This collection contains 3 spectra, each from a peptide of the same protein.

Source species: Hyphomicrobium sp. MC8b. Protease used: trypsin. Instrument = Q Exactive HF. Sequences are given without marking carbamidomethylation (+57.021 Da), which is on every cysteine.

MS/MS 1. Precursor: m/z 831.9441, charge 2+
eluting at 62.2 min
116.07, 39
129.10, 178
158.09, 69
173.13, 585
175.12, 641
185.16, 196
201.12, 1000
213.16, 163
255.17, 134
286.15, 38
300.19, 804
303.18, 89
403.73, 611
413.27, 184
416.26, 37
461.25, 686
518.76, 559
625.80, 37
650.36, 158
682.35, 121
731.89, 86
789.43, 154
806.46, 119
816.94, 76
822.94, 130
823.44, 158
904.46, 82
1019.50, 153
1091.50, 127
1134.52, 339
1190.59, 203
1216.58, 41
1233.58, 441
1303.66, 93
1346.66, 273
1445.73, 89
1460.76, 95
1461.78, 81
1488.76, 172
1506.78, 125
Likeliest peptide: SLVIVDDDRSFLQR
Posterior probability: 99%
Close rivals: none found
Fragment assignments:
116.07, 39 [?]
129.10, 178 [?]
158.09, 69 [y1-NH3]
173.13, 585 [a2]
175.12, 641 [y1]
185.16, 196 [LV-CO internal]
201.12, 1000 [b2]
213.16, 163 [LV internal]
255.17, 134 [?]
286.15, 38 [y2-NH3]
300.19, 804 [b3]
303.18, 89 [y2]
403.73, 611 [?]
413.27, 184 [b4]
416.26, 37 [y3]
461.25, 686 [y7^2+]
518.76, 559 [y8^2+]
625.80, 37 [?]
650.36, 158 [y5]
682.35, 121 [y11^2+]
731.89, 86 [y12^2+]
789.43, 154 [y6-NH3]
806.46, 119 [y6]
816.94, 76 [?]
822.94, 130 [precursor-H2O^2+]
823.44, 158 [precursor-NH3^2+]
904.46, 82 [y7-NH3]
1019.50, 153 [y8-NH3]
1091.50, 127 [?]
1134.52, 339 [y9-NH3]
1190.59, 203 [?]
1216.58, 41 [?]
1233.58, 441 [y10-NH3]
1303.66, 93 [?]
1346.66, 273 [y11-NH3]
1445.73, 89 [y12-NH3]
1460.76, 95 [?]
1461.78, 81 [?]
1488.76, 172 [b13]
1506.78, 125 [?]

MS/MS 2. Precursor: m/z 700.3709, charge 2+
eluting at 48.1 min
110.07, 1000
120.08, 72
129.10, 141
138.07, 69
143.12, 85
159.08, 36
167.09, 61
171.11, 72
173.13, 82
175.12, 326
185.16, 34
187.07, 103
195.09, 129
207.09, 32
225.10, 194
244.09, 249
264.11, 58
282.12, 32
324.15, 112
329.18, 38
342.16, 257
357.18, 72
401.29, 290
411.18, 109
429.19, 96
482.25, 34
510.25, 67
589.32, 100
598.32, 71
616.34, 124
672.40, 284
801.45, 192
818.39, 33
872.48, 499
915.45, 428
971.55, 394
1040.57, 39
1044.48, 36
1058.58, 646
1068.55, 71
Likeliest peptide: FGHSVAEGVDLIR
Posterior probability: 99%
Close rivals: none found
Fragment assignments:
110.07, 1000 [immonium H]
120.08, 72 [immonium F]
129.10, 141 [?]
138.07, 69 [?]
143.12, 85 [VA-CO internal]
159.08, 36 [EG-CO internal]
167.09, 61 [GH-CO internal]
171.11, 72 [VA internal]
173.13, 82 [?]
175.12, 326 [y1]
185.16, 34 [?]
187.07, 103 [EG internal]
195.09, 129 [GH internal]
207.09, 32 [HS-H2O internal]
225.10, 194 [HS internal]
244.09, 249 [?]
264.11, 58 [GHS-H2O internal]
282.12, 32 [GHS internal]
324.15, 112 [b3-H2O]
329.18, 38 [?]
342.16, 257 [b3]
357.18, 72 [VAEG internal]
401.29, 290 [y3]
411.18, 109 [b4-H2O]
429.19, 96 [b4]
482.25, 34 [?]
510.25, 67 [b5-H2O]
589.32, 100 [y11-H2O^2+]
598.32, 71 [y11^2+]
616.34, 124 [?]
672.40, 284 [y6]
801.45, 192 [y7]
818.39, 33 [?]
872.48, 499 [y8]
915.45, 428 [?]
971.55, 394 [y9]
1040.57, 39 [y10-H2O]
1044.48, 36 [?]
1058.58, 646 [y10]
1068.55, 71 [?]

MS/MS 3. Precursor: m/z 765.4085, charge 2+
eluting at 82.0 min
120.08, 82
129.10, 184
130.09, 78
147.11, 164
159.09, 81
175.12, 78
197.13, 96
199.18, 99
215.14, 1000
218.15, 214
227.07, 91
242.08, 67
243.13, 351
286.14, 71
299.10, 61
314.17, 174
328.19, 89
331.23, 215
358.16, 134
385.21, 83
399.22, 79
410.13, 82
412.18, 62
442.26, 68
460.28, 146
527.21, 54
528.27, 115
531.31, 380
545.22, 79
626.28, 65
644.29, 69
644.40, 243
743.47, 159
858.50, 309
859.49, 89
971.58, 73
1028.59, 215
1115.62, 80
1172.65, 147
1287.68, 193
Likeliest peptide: LEDGSGLDVIAELAK
Posterior probability: 99%
Close rivals: none found
Fragment assignments:
120.08, 82 [?]
129.10, 184 [y1-H2O]
130.09, 78 [y1-NH3]
147.11, 164 [y1]
159.09, 81 [?]
175.12, 78 [?]
197.13, 96 [?]
199.18, 99 [?]
215.14, 1000 [a2]
218.15, 214 [y2]
227.07, 91 [?]
242.08, 67 [?]
243.13, 351 [b2]
286.14, 71 [GLD internal]
299.10, 61 [?]
314.17, 174 [IAE internal]
328.19, 89 [LDV internal]
331.23, 215 [y3]
358.16, 134 [b3]
385.21, 83 [GLDV internal]
399.22, 79 [DVIA internal]
410.13, 82 [?]
412.18, 62 [?]
442.26, 68 [y4-H2O]
460.28, 146 [y4]
527.21, 54 [?]
528.27, 115 [?]
531.31, 380 [y5]
545.22, 79 [?]
626.28, 65 [?]
644.29, 69 [?]
644.40, 243 [y6]
743.47, 159 [y7]
858.50, 309 [y8]
859.49, 89 [?]
971.58, 73 [y9]
1028.59, 215 [y10]
1115.62, 80 [y11]
1172.65, 147 [y12]
1287.68, 193 [y13]

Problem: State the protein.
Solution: Two-component system, response regulator RegA (SAMN04488557_0031, A0A1I7MTG7, Hyphomicrobium facile).

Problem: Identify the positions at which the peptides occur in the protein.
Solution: SLVIVDDDRSFLQR (18-31), FGHSVAEGVDLIR (45-57), LEDGSGLDVIAELAK (70-84).

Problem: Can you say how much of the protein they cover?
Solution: 42/188 residues (22%).